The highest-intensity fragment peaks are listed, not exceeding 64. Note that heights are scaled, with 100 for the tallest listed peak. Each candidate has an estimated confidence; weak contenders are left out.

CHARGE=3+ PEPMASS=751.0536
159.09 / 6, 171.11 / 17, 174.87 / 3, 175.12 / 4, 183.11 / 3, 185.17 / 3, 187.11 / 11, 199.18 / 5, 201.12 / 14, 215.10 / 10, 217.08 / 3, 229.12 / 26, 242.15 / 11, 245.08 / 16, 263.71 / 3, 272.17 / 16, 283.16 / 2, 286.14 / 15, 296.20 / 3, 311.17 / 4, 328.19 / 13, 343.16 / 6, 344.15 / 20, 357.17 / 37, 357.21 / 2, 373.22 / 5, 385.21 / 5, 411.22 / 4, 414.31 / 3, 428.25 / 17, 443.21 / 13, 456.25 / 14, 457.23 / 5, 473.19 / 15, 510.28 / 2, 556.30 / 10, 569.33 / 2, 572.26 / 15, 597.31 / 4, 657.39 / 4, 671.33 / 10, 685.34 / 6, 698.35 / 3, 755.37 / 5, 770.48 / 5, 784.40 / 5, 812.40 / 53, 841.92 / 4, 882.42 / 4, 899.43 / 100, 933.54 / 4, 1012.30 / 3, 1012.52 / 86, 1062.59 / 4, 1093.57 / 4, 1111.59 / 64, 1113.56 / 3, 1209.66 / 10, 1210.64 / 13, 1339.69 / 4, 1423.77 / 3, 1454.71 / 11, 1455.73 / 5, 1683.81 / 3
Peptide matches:
1) AGLDVLDIDEVVLSGGTSHTPR - high
Monoisotopic mass: 2250.1492 Da
Explained intensity: 85%
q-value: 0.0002
Precursor neutral mass: 2250.139 Da
Residues whose order the peaks leave open: A1-L3
Fragment matches:
171.11	internal-GL
175.12	y1
183.11	internal-LS-H2O
187.11	internal-DV-CO
201.12	internal-LS
215.10	internal-DV
217.08	internal-DE-CO
229.12	internal-LD
242.15	b3
245.08	internal-DE
272.17	y2
286.14	internal-GLD
328.19	internal-LDV
344.15	internal-DID
357.17	b4
357.21	internal-VLSG
373.22	y3
385.21	internal-GLDV
428.25	a5
443.21	internal-DVLD
456.25	b5
457.23	internal-LDID
473.19	internal-DIDE
510.28	y4
556.30	y11²⁺
569.33	b6
597.31	y5
698.35	y6
755.37	y7
784.40	y15²⁺
812.40	y8
841.92	y16²⁺
899.43	y9
1012.52	y10
1093.57	y11-H2O
1111.59	y11
1210.64	y12
1339.69	y13
1454.71	y14

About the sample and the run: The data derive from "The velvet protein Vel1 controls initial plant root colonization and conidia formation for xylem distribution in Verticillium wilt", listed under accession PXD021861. Biological source: Verticillium dahliae JR2. The study characterises the four velvet proteins of the plant-pathogenic fungus Verticillium dahliae (Vel1, Vel2, Vel3, Vos1) in development, secondary metabolism and tomato infection. For the proteomics part, GFP-tagged velvet proteins were affinity-purified from vegetative mycelium with GFP-Trap beads and compared with free GFP and wild-type controls to find interaction partners. Sample conditions: strain: JR2; material: mycelium; medium: potato dextrose medium; time: 72 h growth; extract: GFP-Trap affinity pull-down. Proteins were proteolysed with trypsin. The instrument used was Q Exactive HF. The peak lists were processed by MaxQuant, which moves fragments of known charge to their 1+ m/z.